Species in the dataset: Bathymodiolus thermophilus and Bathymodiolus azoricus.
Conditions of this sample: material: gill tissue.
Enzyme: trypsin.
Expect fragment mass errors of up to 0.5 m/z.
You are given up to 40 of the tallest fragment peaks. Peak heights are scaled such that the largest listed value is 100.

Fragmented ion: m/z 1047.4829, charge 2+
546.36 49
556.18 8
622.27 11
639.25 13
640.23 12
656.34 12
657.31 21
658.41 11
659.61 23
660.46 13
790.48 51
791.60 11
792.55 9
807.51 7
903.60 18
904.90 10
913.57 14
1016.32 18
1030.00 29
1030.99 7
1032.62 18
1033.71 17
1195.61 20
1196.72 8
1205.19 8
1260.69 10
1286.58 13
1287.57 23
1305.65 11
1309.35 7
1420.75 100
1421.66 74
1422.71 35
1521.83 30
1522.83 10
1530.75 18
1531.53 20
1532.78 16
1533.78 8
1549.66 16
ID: GNDDGNTPQYEIMIGNVTR
Probability: 0.99
PTMs: none
Formula: C86H136N26O33S
Calculated monoisotopic mass: 2092.9484 Da
Precursor error: +1.4 ppm
Cleavages seen: 8 of 18
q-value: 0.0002
Neutral mass: 2092.951 Da
Stretches of unproven order: G1-N6, P8-Q9, G15-R19
Peaks accounted for: 546.36 y5 | 659.61 y6 | 790.48 y7 | 903.60 y8 | 1032.62 y9 | 1195.61 y10 | 1420.75 y12 | 1521.83 y13 | 1305.65 y11-H2O | 556.18 b6-NH3 | 656.34 b7-H2O | 657.31 b7-NH3 | 1286.58 b12-H2O | 1287.57 b12-NH3 | 1530.75 b14-H2O | 658.41 b7-NH3 iso1 | 660.46 y6 iso1 | 791.60 y7 iso1 | 1196.72 y10 iso1 | 1421.66 y12 iso1 | 1522.83 y13 iso1